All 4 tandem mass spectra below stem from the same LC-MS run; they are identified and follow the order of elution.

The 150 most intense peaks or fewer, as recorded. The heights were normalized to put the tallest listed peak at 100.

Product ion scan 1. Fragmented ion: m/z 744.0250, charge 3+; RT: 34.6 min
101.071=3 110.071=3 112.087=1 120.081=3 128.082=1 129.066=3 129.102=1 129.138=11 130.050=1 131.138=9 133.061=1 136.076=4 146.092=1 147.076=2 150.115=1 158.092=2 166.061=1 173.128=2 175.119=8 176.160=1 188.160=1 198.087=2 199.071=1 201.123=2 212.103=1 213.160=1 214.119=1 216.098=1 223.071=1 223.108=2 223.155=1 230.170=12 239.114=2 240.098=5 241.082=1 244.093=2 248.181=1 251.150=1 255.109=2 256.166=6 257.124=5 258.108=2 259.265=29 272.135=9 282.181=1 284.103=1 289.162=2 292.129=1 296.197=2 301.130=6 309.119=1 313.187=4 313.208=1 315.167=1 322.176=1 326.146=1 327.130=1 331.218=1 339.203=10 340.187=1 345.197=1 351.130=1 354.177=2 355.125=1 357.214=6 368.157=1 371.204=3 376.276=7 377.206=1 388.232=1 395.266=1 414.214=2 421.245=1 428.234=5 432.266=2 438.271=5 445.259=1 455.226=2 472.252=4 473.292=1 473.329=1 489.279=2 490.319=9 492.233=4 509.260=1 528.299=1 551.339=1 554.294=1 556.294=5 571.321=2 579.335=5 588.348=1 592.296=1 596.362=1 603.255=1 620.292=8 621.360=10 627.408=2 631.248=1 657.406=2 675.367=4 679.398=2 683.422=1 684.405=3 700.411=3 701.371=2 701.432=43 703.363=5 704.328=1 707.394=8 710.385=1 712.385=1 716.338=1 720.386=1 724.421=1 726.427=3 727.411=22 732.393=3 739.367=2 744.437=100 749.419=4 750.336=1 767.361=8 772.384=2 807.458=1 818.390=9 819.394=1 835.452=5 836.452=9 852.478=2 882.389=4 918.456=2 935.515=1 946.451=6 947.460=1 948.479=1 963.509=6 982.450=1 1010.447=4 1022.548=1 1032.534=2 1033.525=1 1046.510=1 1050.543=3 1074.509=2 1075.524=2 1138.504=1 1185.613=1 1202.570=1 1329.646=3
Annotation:
| m/z | ion |
|---|---|
| 230.17 | tag ion |
| 129.14 | reporter ion |
| 621.36 | y3 |
| 836.45 | y5 |
| 490.32 | y2 |
| 131.14 | reporter ion |
| 818.39 | b5-CH4SO |
| 767.36 | b4 |
| 620.29 | b3 |
| 376.28 | y1 |
| 946.45 | b6-CH4SO |
| 703.36 | b4-CH4SO |
| 428.23 | b2-CH4SO |
| 556.29 | b3-CH4SO |
| 1010.45 | b6 |
| 492.23 | b2 |
| 882.39 | b5 |
| 749.42 | y4 |
| 101.07 | imm(Q) |
| 120.08 | imm(F) |
| 732.39 | y4-NH3 |
| 739.37 | a4 |
| 1074.51 | b7-CH4SO |
| 473.29 | y2-NH3 |
| 1138.50 | b7 |
| 377.21 | b1 |
| 1202.57 | b8-CH4SO |
| 819.39 | b5-CH4SO 13C |
| 947.46 | b6-CH4SO 13C |
| 592.30 | a3 |
| 750.34 | b4-NH3 |
| 982.45 | a6 |
Interpretation: [TMT6plex]-M[Oxidation]DQFN[Deamidated]QQQQSQMNK[TMT6plex]
Match probability: 0.98
Modifications: a TMT 6/10/11-plex tag on the N-terminus, oxidation on M1, deamidation on N5 and a TMT 6/10/11-plex tag on K14 | Chemical formula: C86[13C]8H150N24[15N]2O32S2 | Share of listed intensity explained: 26% | Backbone bonds with an ion: 12 of 13

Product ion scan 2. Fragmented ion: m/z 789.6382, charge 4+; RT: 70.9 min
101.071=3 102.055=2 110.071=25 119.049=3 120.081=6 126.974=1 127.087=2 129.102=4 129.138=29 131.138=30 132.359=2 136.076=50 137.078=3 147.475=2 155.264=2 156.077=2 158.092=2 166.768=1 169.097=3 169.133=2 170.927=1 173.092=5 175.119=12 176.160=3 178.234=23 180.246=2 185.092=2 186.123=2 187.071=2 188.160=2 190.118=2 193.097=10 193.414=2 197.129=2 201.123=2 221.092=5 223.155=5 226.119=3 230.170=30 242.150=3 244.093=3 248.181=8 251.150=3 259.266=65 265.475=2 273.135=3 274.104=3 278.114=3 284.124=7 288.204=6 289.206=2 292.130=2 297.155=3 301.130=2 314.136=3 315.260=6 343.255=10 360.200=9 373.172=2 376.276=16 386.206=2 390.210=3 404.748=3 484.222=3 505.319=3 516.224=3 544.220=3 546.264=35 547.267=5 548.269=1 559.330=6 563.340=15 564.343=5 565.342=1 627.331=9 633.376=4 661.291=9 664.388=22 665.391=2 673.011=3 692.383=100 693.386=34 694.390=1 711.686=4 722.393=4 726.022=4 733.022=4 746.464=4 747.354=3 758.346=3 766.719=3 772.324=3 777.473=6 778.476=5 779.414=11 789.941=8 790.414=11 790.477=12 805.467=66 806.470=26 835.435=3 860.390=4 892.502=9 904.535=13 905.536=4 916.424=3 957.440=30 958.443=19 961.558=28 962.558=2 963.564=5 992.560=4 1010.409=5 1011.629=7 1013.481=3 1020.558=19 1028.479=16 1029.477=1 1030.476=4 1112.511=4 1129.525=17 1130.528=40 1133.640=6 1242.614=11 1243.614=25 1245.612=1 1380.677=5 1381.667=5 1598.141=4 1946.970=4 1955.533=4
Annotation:
| m/z | ion |
|---|---|
| 692.38 | b4 |
| 805.47 | b5 |
| 136.08 | imm(Y) |
| 1130.53 | y12 13C |
| 546.26 | y6 |
| 693.39 | b4 13C |
| 131.14 | reporter ion |
| 230.17 | tag ion |
| 957.44 | y10 |
| 129.14 | reporter ion |
| 961.56 | b7 |
| 806.47 | b5 13C |
| 110.07 | imm(H) |
| 1243.61 | y13 13C |
| 664.39 | a4 |
| 958.44 | y10 13C |
| 1129.53 | y12 |
| 1028.48 | y11 |
| 563.34 | b3 |
| 904.54 | b6 |
| 175.12 | y1 |
| 1242.61 | y13 |
| 193.10 | int(YG-CO) |
| 343.26 | b1 |
| 661.29 | y7 |
| 360.20 | y4 |
| 777.47 | a5 |
| 315.26 | a1 |
| 221.09 | int(YG) |
| 564.34 | b3 13C |
| 173.09 | int(TA) |
| 778.48 | a5 13C |
| 223.16 | int(HI-CO) |
| 547.27 | y6 13C |
| 860.39 | y9 |
| 905.54 | b6 13C |
| 251.15 | int(HI) |
| 278.11 | int(GYG) |
| 274.10 | int(TGD) |
| 244.09 | int(QD) |
| 101.07 | imm(Q) |
| 772.32 | y8-NH3 |
| 169.10 | int(AP) |
| 273.14 | int(YH-CO) |
| 137.08 | imm(Y) 13C |
| 297.16 | int(PAQ) |
| 962.56 | b7 13C |
| 301.13 | int(YH) |
| 102.06 | imm(E) |
| 665.39 | a4 13C |
| 158.09 | y1-NH3 |
| 187.07 | int(GE) |
| 548.27 | y6 13C2 |
| 1029.48 | y11 13C |
| 565.34 | b3 13C2 |
| 694.39 | b4 13C2 |
Interpretation: [TMT6plex]-IYGEIVGYGSTGDAYHITAPAQDGEGGAR with an M+1 precursor
Match probability: 0.99
Modifications: a TMT 6/10/11-plex tag on the N-terminus | Chemical formula: C135[13C]4H209N36[15N]O47 | Share of listed intensity explained: 67% | Backbone bonds with an ion: 15 of 28

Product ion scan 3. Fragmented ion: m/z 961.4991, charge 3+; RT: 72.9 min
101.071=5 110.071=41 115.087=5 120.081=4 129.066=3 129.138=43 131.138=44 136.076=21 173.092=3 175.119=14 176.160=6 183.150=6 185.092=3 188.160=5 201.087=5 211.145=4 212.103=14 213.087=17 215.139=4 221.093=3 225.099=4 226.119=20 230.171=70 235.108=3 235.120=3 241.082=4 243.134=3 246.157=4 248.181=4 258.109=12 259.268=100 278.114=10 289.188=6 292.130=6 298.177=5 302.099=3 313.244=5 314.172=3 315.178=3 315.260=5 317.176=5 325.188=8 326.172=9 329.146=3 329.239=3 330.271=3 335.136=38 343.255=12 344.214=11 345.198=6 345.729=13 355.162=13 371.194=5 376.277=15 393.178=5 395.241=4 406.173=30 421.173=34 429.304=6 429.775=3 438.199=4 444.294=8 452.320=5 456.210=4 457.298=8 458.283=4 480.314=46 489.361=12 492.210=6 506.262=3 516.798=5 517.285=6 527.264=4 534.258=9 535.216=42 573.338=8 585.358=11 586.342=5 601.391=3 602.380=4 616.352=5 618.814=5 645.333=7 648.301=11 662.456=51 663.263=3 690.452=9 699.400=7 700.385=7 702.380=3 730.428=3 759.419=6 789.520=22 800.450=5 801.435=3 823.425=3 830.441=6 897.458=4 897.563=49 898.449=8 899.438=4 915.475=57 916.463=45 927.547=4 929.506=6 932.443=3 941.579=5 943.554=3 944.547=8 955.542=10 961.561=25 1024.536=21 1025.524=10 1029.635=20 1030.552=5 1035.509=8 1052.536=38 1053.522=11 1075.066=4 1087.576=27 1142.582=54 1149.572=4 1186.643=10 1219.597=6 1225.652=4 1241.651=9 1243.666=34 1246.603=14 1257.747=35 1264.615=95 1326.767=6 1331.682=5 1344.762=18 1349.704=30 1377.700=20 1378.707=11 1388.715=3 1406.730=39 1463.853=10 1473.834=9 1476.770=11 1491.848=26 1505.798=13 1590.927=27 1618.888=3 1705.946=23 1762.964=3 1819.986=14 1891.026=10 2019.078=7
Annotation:
| m/z | ion |
|---|---|
| 1264.62 | b9 |
| 230.17 | tag ion |
| 915.48 | b6 |
| 131.14 | reporter ion |
| 129.14 | reporter ion |
| 110.07 | imm(H) |
| 1406.73 | y13 |
| 1052.54 | b7 |
| 1243.67 | y12 |
| 1349.70 | a10 |
| 1087.58 | y10 |
| 1024.54 | a7 |
| 136.08 | imm(Y) |
| 1377.70 | b10 |
| 175.12 | y1 |
| 1246.60 | b9-H2O |
| 1505.80 | y14 |
| 1378.71 | b10 13C |
| 344.21 | b1 |
| 585.36 | b3 |
| 1476.77 | b11 |
| 1186.64 | y11 |
| 326.17 | int(PN[Deamidated]I) |
| 573.34 | y5 |
| 457.30 | b2 |
| 1035.51 | b7-NH3 |
| 444.29 | y4 |
| 699.40 | b4 |
| 929.51 | y8 |
| 429.30 | a2 |
| 830.44 | y7 |
| 800.45 | b5 |
| 1030.55 | y9 |
| 101.07 | imm(Q) |
| 1225.65 | y12-H2O |
| 897.46 | b6-H2O |
| 1618.89 | y15 |
| 801.44 | y15-NH3²⁺ |
| 1388.72 | y13-H2O |
| 702.38 | y6 |
Interpretation: [TMT6plex]-NLQNTDHPN[Deamidated]IVYGVGTVQEEVGLR
Match probability: 0.98
Modifications: a TMT 6/10/11-plex tag on the N-terminus and deamidation on N9 | Chemical formula: C122[13C]4H201N34[15N]O42 | Share of listed intensity explained: 38% | Backbone bonds with an ion: 20 of 23

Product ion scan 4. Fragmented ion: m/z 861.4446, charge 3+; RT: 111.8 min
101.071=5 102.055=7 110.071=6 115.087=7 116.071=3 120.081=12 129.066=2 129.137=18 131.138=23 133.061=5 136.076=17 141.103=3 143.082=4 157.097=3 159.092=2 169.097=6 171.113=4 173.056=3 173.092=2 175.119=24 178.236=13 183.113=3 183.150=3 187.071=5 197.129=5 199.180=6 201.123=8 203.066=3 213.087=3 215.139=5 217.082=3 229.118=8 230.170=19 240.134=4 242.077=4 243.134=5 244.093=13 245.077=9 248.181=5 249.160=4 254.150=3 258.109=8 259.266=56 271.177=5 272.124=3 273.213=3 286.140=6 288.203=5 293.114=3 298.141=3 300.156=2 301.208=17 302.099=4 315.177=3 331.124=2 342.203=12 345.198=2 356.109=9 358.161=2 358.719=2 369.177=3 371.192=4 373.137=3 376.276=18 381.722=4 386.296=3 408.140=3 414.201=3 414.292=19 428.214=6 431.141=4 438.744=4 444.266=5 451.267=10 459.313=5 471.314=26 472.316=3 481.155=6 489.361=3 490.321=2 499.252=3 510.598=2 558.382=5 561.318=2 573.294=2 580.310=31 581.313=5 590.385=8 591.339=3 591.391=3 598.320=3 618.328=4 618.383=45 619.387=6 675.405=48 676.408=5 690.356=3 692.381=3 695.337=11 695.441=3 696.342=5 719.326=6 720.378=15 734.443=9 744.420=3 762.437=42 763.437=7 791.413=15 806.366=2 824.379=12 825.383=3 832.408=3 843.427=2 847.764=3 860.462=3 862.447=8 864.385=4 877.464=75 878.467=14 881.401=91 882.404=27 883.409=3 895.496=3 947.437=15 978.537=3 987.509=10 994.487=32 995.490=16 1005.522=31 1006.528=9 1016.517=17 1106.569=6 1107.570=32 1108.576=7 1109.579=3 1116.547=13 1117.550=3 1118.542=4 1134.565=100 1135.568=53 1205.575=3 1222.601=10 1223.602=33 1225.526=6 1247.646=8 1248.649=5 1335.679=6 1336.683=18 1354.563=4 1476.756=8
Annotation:
| m/z | ion |
|---|---|
| 1134.57 | b9 |
| 881.40 | y7 |
| 877.46 | b7 |
| 1135.57 | b9 13C |
| 675.41 | b5 |
| 618.38 | b4 |
| 762.44 | b6 |
| 1107.57 | y9 |
| 994.49 | y8 |
| 1005.52 | b8 |
| 580.31 | y4 |
| 882.40 | y7 13C |
| 471.31 | b3 |
| 175.12 | y1 |
| 131.14 | reporter ion |
| 230.17 | tag ion |
| 414.29 | b2 |
| 129.14 | reporter ion |
| 136.08 | imm(Y) |
| 301.21 | b1 |
| 995.49 | y8 13C |
| 878.47 | b7 13C |
| 1116.55 | b9-H2O |
| 244.09 | int(DQ) |
| 120.08 | imm(F) |
| 824.38 | y6 |
| 342.20 | int(ILD) |
| 695.34 | y5 |
| 987.51 | b8-H2O |
| 451.27 | y3 |
| 1222.60 | y10 |
| 1006.53 | b8 13C |
| 245.08 | int(EN[Deamidated]) |
| 734.44 | a6 |
| 1247.65 | b10 |
| 590.39 | a4 |
| 258.11 | int(QE) |
| 201.12 | int(LD-CO) |
| 229.12 | int(LD) |
| 1108.58 | y9 13C |
| 763.44 | b6 13C |
| 102.06 | imm(E) |
| 1106.57 | a9 |
| 619.39 | b4 13C |
| 1335.68 | y11 |
| 215.14 | int(EI-CO) |
| 271.18 | y2-NH3 |
| 581.31 | y4 13C |
| 288.20 | y2 |
| 676.41 | b5 13C |
| 243.13 | int(EI) |
| 696.34 | y5 13C |
| 1248.65 | b10 13C |
| 187.07 | int(GE) |
| 101.07 | imm(Q) |
| 431.14 | int(GEN[Deamidated]E) |
| 302.10 | int(GEN[Deamidated]) |
| 171.11 | int(LG) |
| 371.19 | int(QEI) |
| 1205.58 | y10-NH3 |
| 744.42 | b6-H2O |
| 591.39 | a4 13C |
| 293.11 | int(EY) |
| 217.08 | int(EN[Deamidated]-CO) |
| 203.07 | int(SD) |
| 1109.58 | y9 13C2 |
| 408.14 | int(N[Deamidated]EY) |
| 373.14 | int(DQE) |
| 825.38 | y6 13C |
| 883.41 | y7 13C2 |
| 386.30 | a2 |
| 1117.55 | b9-H2O 13C |
| 472.32 | b3 13C |
| 273.21 | a1 |
| 300.16 | int(IGE) |
| 806.37 | y6-H2O |
| 331.12 | int(SDQ) |
Interpretation: [TMT6plex]-ALGFGSDQEILDLIGEN[Deamidated]EYLR
Match probability: 0.99
Modifications: a TMT 6/10/11-plex tag on the N-terminus and deamidation on N17 | Chemical formula: C112[13C]4H181N26[15N]O39 | Share of listed intensity explained: 71% | Backbone bonds with an ion: 20 of 20

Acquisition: Sample source (organism): Bacillus subtilis PY79. Conditions of this sample: strain: PY79; material: mature spores; extract: high pH reversed-phase peptide fraction; fraction: 2. Protease: trypsin. MS/MS acquired on Orbitrap Fusion.